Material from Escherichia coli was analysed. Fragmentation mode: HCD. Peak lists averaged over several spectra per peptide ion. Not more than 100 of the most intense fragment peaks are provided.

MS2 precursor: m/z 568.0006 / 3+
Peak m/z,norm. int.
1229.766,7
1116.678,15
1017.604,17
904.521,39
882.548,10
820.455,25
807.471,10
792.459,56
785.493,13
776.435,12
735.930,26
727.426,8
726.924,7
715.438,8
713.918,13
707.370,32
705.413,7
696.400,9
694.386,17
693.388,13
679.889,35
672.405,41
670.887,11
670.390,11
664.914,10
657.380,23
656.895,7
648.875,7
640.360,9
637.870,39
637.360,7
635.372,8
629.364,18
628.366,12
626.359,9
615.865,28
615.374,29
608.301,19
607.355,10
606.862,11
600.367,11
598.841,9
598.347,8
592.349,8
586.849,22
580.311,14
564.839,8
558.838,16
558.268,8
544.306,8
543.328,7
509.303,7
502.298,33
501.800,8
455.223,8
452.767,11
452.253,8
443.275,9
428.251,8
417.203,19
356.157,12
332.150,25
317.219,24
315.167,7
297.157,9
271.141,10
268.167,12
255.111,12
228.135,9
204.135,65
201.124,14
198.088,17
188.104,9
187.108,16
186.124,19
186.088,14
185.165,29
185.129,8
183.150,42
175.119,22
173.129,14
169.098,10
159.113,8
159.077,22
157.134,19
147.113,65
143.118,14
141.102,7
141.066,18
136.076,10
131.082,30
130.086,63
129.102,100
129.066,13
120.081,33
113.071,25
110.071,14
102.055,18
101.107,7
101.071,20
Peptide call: GTNTVIVLPIGIGQLGK plus a sodium ion in place of a proton (+21.982 Da), site not determined
Match confidence: 0.99
Protein: Probable L,D-transpeptidase YbiS (ybiS, P0AAX8) | Residues: 116-132 | Protein's organism: Escherichia coli
Peaks accounted for: 101.071 imm Q; 101.107 imm K; 131.082 a2+; 141.066 b2-H2O+; 159.077 b2+; 169.098 y1+; 255.111 b3-H2O+; 356.157 b4-H2O+; 452.767 y9++; 455.223 b5-H2O+; 509.303 y10++; 558.838 y11++; 606.862 y12-NH3++; 607.355 y12-NH3++ M+1; 615.374 y12++; 637.360 y6+; 664.914 y13++; 694.386 y7+; 715.438 y14++; 807.471 y8+; 904.521 y9+; 1017.604 y10+; 1116.678 y11+; 1229.766 y12+